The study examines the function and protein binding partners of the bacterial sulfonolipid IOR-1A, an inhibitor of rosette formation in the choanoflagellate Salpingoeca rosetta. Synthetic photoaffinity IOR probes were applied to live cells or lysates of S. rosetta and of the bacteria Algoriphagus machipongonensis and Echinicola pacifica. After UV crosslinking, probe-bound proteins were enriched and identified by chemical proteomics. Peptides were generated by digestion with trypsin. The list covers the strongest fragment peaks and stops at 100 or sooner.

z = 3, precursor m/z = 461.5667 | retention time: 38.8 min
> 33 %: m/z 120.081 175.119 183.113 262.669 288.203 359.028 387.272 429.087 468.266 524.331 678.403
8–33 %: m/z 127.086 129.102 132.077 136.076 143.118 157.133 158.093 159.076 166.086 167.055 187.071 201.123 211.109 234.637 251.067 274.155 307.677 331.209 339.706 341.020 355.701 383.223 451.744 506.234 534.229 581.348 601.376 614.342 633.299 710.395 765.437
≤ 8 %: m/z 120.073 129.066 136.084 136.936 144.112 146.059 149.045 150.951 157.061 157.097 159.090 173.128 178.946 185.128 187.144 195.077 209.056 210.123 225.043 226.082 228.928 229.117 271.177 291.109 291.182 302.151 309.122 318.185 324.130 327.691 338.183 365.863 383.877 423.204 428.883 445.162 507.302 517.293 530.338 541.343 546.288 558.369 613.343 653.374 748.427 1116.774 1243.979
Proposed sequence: NQM(ox)DLSPLHGVR [high]
Modifications: oxidation on M3 | Molecular formula: C57H95N19O19S | Calculated monoisotopic mass: 1381.6772 Da | Precursor error: +0.7 ppm | Intensity explained: 23% | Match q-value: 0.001
Peak identities: y1 (175.119), y3 (331.209), y4 (468.266), y4(2+) (234.637), y5 (581.348), y5(2+) (291.182), y6 (678.403), y6(2+) (339.706), y7 (765.437), y7(2+) (383.223), y1-NH3 (158.093), b2-NH3 (226.082)